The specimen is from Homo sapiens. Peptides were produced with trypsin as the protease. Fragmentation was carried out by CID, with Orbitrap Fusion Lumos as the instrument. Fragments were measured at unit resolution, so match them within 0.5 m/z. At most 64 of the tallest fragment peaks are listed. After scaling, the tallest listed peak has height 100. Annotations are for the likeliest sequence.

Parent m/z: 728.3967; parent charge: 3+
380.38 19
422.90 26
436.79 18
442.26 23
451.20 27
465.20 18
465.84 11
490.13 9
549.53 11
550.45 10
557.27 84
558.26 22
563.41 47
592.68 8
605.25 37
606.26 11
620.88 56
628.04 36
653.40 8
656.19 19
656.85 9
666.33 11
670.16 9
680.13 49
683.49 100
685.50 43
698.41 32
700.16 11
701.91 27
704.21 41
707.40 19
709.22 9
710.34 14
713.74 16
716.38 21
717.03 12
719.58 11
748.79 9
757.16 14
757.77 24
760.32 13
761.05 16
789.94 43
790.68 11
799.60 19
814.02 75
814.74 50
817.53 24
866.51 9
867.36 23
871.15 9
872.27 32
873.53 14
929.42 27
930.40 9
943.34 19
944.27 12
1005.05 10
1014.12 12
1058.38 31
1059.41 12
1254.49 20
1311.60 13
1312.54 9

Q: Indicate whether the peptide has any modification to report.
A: Yes, the peptide has a TMTpro tag on the N-terminus.

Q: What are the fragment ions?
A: y5 at 557.27, y6 +I at 670.16, y9 +ESG at 943.34, y10 +D at 1058.38, y12 +PV at 1254.49, y12 2+ at 628.04, y13 +G at 1311.60, y13 2+ at 656.19, y16 2+ +PGI at 789.94, b1 +[TMTpro]-H at 442.26, b2 +Y at 605.25, b4 2+ +PG at 380.38, b5 +I at 872.27, b5 2+ at 436.79, b6 +G at 929.42, b6 2+ at 465.20, b8 2+ +PV at 563.41, b9 2+ +D at 620.88, b10 2+ +E at 685.50, b12 2+ +SG at 757.77, b13 2+ +I at 814.02, b17 2+ at 1005.05, y6-NH3 at 653.40, y7-NH3 at 710.34, y5 13C at 558.26, b2 13C at 606.26, b6 13C at 930.40, y9 13C at 944.27, y10 13C at 1059.41, y13 13C at 1312.54

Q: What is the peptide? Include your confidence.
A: [TMTpro]-HYPGIGPVDESGIPTAIR (confidence 99%)

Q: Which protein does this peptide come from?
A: Sorbin and SH3 domain-containing protein 2 (SORBS2, O94875), residues 71 to 88.

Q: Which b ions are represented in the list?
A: b1, b2, b4, b5, b6, b8, b9, b10, b12, b13 and b17.